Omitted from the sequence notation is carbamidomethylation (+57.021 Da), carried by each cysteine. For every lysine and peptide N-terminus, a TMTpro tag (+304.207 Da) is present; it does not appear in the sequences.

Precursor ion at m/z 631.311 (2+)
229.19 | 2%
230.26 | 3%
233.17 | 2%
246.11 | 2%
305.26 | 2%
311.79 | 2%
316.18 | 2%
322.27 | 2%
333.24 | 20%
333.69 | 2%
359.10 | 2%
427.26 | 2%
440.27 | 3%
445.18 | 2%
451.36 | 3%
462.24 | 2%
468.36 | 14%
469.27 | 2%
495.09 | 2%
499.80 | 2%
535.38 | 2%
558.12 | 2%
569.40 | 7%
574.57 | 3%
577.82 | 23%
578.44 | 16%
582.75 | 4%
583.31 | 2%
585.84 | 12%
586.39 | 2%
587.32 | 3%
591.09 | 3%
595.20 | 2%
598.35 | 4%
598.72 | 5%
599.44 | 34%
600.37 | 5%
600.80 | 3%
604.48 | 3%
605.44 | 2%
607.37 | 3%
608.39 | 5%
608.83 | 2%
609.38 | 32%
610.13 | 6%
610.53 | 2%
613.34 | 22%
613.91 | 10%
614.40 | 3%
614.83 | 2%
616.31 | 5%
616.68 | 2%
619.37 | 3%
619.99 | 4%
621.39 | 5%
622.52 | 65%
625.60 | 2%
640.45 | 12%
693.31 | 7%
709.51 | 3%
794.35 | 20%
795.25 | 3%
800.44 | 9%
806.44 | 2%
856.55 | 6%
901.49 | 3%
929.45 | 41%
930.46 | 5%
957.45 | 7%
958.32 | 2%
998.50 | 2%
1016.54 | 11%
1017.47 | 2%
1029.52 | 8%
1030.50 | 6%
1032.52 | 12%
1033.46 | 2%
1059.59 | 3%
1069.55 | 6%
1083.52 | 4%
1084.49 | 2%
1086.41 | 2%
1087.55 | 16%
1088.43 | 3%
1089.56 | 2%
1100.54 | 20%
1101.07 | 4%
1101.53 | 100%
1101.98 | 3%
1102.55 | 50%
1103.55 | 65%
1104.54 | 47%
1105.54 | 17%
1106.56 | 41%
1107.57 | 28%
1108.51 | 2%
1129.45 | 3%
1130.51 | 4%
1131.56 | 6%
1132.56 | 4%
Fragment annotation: y3 +SAR = 333.24, y6 +ACE = 693.31, y7 +T = 794.35, b1 +Y = 468.36, b2 +T = 569.40, b3 +A = 640.45, b4 +C = 800.44, b5 +E = 929.45, b6 +S = 1016.54, b7 +A = 1087.55, y3-NH3 = 316.18, b6-H2O = 998.50, b7-H2O = 1069.55, a1 = 440.27, a5 = 901.49, a7 = 1059.59, precursor-H2O++ = 622.52, b1 M+1 = 469.27, y7 M+1 = 795.25, b5 M+1 = 930.46, b6 M+1 = 1017.47, b7 M+1 = 1088.43
Peptide: YTACESAR [0.99]
Modified residues: only the fixed ones
Formula: C46[13C]7H85N13[15N]2O18S
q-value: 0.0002
From protein: Prothrombin (F2, P00735)

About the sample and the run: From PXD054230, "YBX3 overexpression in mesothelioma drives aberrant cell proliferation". Sample: Homo sapiens. Conditions of this sample: material: cultured cells; extract: OOPS interface (RNA-bound proteins); mixed conditions: mesothelioma patient-derived cell lines 7T, 8T, 13T and healthy primary control cells. The proteins had been digested by trypsin. MS/MS on Orbitrap Fusion Lumos, fragmentation by CID. Fragment m/z values are accurate only to about 0.5.